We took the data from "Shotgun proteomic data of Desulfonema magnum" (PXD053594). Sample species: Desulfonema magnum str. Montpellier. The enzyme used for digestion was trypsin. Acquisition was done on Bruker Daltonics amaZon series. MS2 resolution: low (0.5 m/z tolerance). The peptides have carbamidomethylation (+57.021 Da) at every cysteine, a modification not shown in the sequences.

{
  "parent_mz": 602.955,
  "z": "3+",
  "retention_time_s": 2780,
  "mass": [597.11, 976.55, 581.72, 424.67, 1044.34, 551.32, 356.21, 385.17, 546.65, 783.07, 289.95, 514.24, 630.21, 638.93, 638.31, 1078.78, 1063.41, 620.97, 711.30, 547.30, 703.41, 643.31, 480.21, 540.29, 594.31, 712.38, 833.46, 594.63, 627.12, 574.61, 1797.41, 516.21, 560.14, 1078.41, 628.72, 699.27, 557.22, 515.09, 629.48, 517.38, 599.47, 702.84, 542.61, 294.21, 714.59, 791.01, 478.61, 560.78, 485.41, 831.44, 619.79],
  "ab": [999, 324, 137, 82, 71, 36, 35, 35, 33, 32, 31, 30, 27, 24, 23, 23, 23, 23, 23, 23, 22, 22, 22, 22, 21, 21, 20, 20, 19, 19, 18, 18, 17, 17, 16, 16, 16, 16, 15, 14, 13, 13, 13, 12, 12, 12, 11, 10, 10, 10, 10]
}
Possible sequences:
1. EICEIADKHCGGYVR [0.99]
PTMs: only the fixed ones
Formula: C75H119N23O25S2
Theoretical neutral mass: 1805.8189 Da
Share of listed intensity explained: 71%
Bonds covered: 8 of 14
Protein match: Sulfite reductase, dissimilatory-type, subunit beta (dsrB, A0A975GSN7)
Taxon: Desulfonema magnum
Measured neutral mass: 1805.843 Da
Order not shown by the fragments: E1-I2, C3-E4, G11-R15
Peak assignments: y6++ at 356.21, b3-H2O at 385.17, y7++ at 424.67, b4-H2O at 514.24, y9++ at 546.65, y5 at 551.32, y10++ at 581.72, prec-H2O+++ at 597.11, y11++ at 638.31, y6 at 711.30, y13++ at 783.07, y8 at 976.55